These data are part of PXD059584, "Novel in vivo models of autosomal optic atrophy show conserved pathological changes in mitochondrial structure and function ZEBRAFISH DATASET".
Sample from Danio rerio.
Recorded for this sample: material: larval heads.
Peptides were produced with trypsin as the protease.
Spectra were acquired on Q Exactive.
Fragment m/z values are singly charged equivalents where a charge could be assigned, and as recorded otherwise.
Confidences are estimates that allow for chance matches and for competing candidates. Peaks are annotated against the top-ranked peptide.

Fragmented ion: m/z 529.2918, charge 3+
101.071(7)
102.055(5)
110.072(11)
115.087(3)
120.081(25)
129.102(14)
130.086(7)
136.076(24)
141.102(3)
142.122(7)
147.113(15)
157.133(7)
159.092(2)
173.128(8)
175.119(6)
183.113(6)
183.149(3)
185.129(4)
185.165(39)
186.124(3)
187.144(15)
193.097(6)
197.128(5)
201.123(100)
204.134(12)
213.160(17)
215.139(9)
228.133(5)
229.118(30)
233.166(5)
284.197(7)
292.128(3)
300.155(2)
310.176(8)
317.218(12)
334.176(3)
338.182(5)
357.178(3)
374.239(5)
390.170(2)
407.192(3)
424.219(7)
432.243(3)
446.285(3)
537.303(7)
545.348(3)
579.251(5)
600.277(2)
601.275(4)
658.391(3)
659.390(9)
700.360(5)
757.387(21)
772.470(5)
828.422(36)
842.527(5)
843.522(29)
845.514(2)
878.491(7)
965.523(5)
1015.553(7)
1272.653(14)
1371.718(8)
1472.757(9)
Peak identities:
y1 147.113
y2 204.134
y3 317.218
y4 432.243
y8 878.491
y9 1015.553
y12 1272.653
y13 1371.718
y14 1472.757
b2 215.139
y1-H2O 129.102
y1-NH3 130.086
y2-H2O 186.124
b2-H2O 197.128
a2 187.144
internal-VGA 228.133
internal-GYL 334.176
internal-VGAE 357.178
imm. E 102.055
imm. H 110.072
imm. Y 136.076
Proposed peptide: ITVGAEHGYLIDLGK
Match confidence: firm
Lower-ranked matches: none close
PTMs: none | Chemical formula: C72H116N18O22 | Backbone bonds with an ion: 9 of 14 | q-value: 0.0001 | Protein: FRAS1-related extracellular matrix 2b (frem2b, B6IDE7) | Taxon: Danio rerio | Order not shown by the fragments: G4-E6, G8-I11